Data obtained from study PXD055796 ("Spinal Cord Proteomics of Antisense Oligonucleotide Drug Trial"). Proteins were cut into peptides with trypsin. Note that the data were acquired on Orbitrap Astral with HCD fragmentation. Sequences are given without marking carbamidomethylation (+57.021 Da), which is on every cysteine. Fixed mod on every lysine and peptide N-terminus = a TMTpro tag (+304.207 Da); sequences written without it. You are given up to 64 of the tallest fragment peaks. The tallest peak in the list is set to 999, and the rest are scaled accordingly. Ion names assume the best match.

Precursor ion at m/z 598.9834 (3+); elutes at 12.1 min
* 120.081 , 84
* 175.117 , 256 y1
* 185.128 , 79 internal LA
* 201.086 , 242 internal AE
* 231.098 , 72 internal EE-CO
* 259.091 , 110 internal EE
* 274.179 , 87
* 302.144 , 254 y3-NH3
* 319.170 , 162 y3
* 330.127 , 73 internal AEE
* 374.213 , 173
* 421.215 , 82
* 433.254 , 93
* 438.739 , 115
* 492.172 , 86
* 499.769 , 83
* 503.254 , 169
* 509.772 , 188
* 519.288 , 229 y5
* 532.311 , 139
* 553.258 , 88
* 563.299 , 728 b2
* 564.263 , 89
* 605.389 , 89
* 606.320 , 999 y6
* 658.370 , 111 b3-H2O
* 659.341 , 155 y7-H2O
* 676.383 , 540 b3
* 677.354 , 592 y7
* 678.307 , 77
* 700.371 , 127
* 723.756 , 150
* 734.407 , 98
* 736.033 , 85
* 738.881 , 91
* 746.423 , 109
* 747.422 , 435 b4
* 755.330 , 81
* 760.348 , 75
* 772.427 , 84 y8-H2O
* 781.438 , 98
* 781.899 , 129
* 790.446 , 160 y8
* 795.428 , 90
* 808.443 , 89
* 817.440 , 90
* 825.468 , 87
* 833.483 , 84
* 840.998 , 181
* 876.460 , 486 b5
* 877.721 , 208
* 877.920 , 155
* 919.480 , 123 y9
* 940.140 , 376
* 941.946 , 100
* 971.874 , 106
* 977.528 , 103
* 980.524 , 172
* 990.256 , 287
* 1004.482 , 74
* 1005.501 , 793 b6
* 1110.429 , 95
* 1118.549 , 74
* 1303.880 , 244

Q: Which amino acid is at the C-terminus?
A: It is arginine (R).

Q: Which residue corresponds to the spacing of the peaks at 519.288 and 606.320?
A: The spacing comes out at 87.032. That corresponds to serine (S), residue mass 87.032.

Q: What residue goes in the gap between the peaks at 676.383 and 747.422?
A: Spacing 71.039 -> alanine (A), residue mass 71.037.

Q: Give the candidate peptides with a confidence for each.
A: EELAEELASSLSGR [confident]

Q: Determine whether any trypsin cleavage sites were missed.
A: Zero.